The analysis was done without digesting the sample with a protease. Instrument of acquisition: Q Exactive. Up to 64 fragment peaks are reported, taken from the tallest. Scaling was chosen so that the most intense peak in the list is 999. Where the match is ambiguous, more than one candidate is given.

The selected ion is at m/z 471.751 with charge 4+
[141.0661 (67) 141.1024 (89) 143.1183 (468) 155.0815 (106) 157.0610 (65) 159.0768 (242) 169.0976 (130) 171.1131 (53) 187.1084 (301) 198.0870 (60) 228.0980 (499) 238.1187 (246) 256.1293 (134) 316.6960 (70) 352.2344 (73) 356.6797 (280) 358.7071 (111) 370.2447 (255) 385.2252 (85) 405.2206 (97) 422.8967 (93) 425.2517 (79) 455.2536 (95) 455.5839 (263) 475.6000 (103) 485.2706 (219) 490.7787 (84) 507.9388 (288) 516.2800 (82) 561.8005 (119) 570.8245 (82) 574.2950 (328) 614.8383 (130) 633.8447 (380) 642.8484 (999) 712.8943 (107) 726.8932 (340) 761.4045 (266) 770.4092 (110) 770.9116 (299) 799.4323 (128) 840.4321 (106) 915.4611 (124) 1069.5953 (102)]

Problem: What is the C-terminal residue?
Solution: Residue: proline (P).

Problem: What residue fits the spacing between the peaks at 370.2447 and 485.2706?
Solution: The gap equals 115.0259 and corresponds to aspartate (D), which has a residue mass of 115.0269.

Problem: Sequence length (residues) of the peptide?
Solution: Its length is 21 residues.

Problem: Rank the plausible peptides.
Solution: GIKADKADKAAASGPASASAP [near certain]

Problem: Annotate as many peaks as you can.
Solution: 642.85 (b14^2), 143.12 (a2), 633.84 (b14-H2O^2), 726.89 (b16^2), 187.11 (y2), 761.40 (b17-H2O^2), 370.24 (b4), 159.08 (int AS), 485.27 (b5), 256.13 (y3-H2O), 169.10 (y2-H2O), 799.43 (b8), 770.41 (b17^2), 840.43 (b19-H2O^2), 155.08 (int GP), 1069.60 (b11), 455.25 (b9-H2O^2), 141.10 (b3-H2O^2), 490.78 (b10-H2O^2), 570.82 (b12^2), 352.23 (b4-H2O), 141.07 (int AS-H2O), 171.11 (b2)

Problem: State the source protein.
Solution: Integral membrane protein 2C (Itm2c, Q91VK4, Mus musculus), residues 12 to 32.

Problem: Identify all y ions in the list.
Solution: y2.

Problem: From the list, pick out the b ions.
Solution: b2, b4, b5, b8, b11, b12, b14, b16 and b17.

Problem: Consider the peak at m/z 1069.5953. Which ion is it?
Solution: The signal at m/z 1069.5953 corresponds to b11, namely the first 11 residues (GIKADKADKAA), charge 1+.